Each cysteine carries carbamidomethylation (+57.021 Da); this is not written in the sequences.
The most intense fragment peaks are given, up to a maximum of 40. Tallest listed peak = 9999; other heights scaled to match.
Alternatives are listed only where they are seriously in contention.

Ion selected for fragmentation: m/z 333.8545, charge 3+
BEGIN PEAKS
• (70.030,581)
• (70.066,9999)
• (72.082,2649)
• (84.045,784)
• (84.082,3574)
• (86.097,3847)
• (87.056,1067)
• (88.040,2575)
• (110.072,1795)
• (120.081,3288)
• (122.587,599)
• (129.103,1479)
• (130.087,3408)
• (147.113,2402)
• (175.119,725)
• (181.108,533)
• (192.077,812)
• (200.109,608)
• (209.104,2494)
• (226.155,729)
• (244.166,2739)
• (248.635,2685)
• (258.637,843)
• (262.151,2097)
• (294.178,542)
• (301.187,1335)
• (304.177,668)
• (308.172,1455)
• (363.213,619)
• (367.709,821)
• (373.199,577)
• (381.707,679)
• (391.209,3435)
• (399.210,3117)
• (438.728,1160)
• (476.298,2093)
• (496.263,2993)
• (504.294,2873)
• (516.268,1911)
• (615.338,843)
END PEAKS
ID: RFSLPHSR
ID confidence: 99%
PTMs: none; Chemical formula: C44H70N16O11; Theoretical neutral mass: 998.5410 Da; Mass error: +0.7 ppm; Taxon: Helicobacter pylori; Observed mass: 998.542 Da
Annotated peaks: {"175.119": "y1", "262.151": "y2", "399.210": "y3", "200.109": "y3^2", "496.263": "y4", "248.635": "y4^2", "304.177": "b2", "391.209": "b3", "504.294": "b4", "373.199": "b3-18", "363.213": "a3", "476.298": "a4", "70.066": "immonium P", "86.097": "immonium L/I", "110.072": "immonium H", "120.081": "immonium F"}

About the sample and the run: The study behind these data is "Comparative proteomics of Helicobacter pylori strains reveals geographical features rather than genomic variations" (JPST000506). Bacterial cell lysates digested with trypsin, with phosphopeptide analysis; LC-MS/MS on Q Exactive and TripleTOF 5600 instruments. Experimental condition: organism: Helicobacter pylori. Digested with trypsin.